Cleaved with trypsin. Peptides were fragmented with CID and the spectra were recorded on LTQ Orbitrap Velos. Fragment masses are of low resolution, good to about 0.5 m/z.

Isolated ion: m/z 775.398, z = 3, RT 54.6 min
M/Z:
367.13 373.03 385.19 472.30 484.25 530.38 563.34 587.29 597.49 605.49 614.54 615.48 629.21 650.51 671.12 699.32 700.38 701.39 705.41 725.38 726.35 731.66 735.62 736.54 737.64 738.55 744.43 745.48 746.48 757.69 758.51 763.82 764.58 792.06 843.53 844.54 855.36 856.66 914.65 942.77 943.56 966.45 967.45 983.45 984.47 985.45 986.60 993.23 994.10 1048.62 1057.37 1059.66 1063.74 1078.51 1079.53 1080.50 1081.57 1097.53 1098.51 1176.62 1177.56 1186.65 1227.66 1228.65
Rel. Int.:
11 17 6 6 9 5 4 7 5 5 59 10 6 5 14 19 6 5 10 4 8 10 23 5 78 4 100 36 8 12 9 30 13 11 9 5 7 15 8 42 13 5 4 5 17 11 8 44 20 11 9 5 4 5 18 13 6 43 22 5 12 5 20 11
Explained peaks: 744.43 is y7, 373.03 is y7++, 843.53 is y8, 1059.66 is y10, 530.38 is y10++, 1227.66 is y12, 614.54 is y12++, 671.12 is y13++, 735.62 is y14++, 792.06 is y15++, 856.66 is y16++, 942.77 is y18++, 993.23 is y19++, 1057.37 is y20++, 705.41 is y20+++, 737.64 is y21+++, 855.36 is b8, 984.47 is b9, 1097.53 is b10, 966.45 is b9-H2O, 1079.53 is b10-H2O, 1176.62 is b11-H2O, 745.48 is y7 13C, 844.54 is y8 13C, 985.45 is b9 13C, 1080.50 is b10-H2O 13C, 1098.51 is b10 13C, 1228.65 is y12 13C
Suggested sequence: NPQTGDEIEIPASEVPAFKPGK
P(correct): 99%
Alternatives: none
Calculated monoisotopic mass: 2323.1696 Da
Intensity explained: 68%
Cleavages seen: 12 of 21
Neutral mass: 2323.172 Da
Residues the ladder does not order: G5-D6, P11-A12, S13-E14, P16-K22